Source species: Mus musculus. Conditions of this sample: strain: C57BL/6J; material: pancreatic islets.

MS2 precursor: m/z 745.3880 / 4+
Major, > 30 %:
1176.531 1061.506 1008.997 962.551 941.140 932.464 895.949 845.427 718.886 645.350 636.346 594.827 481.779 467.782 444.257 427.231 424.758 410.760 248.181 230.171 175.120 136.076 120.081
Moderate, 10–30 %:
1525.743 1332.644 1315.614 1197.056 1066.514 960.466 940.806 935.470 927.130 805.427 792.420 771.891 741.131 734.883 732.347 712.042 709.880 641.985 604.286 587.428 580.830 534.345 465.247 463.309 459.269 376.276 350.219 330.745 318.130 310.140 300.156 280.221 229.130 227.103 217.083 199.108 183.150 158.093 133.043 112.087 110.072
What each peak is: 230.171 -> tag ion | 481.779 -> b(4)(2+) | 175.120 -> y(1) | 594.827 -> b(6)(2+) | 645.350 -> b(7)(2+) | 1008.997 -> y(17)(2+) | 444.257 -> y(4) | 636.346 -> b(7)-H2O(2+) | 932.464 -> y(8) | 1061.506 -> y(9) | 845.427 -> y(7) | 424.758 -> b(3)(2+) | 895.949 -> y(15)(2+) | 1176.531 -> y(10) | 427.231 -> y(4)-NH3 | 718.886 -> b(8)(2+) | 120.081 -> immonium F | 962.551 -> b(4) | 1525.743 -> y(13)-NH3 | 133.043 -> immonium C(cam) | 732.347 -> y(6) | 604.286 -> y(5) | 771.891 -> y(13)(2+) | 217.083 -> int. ES | 1332.644 -> y(11) | 1315.614 -> y(11)-NH3 | 199.108 -> int. PT | 709.880 -> b(8)-H2O(2+) | 227.103 -> int. PE | 712.042 -> b(14)(3+) | 587.428 -> b(1) | 158.093 -> y(1)-NH3 | 960.466 -> y(16)(2+) | 792.420 -> b(16)(3+) | 112.087 -> immonium R-NH3 | 229.130 -> y(2)-NH3 | 741.131 -> precursor-NH3(4+) | 935.470 -> b(20)(3+)
Potential peptides:
1. (+229.16)-K(+229.16)TC(+57.02)NPETFPLRN(+0.98)ESLQC(+57.02)PTAR [firm]
Calculated mass: 2977.5156 Da
Mass error: +2.5 ppm
Intensity explained: 66%
Bonds covered: 16 of 20
Order not fixed by the main ion series: T2-C3, P9-L10, P18-A20